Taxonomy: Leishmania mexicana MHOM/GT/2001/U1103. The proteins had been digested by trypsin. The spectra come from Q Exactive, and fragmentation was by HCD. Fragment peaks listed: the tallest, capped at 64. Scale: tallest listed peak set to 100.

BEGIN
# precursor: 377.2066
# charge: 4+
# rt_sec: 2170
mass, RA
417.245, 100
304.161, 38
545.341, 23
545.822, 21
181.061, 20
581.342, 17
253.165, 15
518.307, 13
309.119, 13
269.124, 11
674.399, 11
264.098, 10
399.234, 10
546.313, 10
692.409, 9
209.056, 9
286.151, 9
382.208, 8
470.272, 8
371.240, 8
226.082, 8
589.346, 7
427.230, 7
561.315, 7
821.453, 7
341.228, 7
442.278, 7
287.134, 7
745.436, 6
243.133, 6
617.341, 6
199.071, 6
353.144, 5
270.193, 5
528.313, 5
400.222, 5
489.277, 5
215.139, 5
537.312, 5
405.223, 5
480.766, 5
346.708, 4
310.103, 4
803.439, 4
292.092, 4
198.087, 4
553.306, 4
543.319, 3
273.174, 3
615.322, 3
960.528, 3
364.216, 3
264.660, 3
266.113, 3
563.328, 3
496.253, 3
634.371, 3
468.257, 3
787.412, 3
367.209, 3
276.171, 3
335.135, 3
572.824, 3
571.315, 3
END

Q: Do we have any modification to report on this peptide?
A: Nope.

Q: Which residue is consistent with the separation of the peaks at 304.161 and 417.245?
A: The step is 113.084; leucine or isoleucine (L/I) has residue mass 113.084 and matches it.

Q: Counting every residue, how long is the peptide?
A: 12 residues in total.

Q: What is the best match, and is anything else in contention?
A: ENTALREFKLER (prob. 0.99)

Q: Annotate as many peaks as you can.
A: 215.139 [LE-CO internal], 226.082 [b2-H2O], 243.133 [LE internal], 264.660 [y4-NH3++], 270.193 [LR internal], 273.174 [y4++], 276.171 [FK internal], 286.151 [y2-H2O], 287.134 [y2-NH3], 304.161 [y2], 341.228 [ALR internal], 346.708 [y5++], 364.216 [y8+++], 399.234 [y3-H2O], 400.222 [y3-NH3], 417.245 [y3], 442.278 [TALR internal], 470.272 [ALRE internal], 480.766 [y7-NH3++], 489.277 [y7++], 528.313 [y4-NH3], 537.312 [y8-NH3++], 545.341 [y4], 545.822 [y8++], 561.315 [REFK internal], 572.824 [y9-NH3++], 581.342 [y9++], 674.399 [y5-H2O], 692.409 [y5], 803.439 [y6-H2O], 821.453 [y6], 960.528 [y7-NH3]

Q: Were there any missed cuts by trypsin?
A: Missed cleavages: 2; C-terminal to R6 and K9.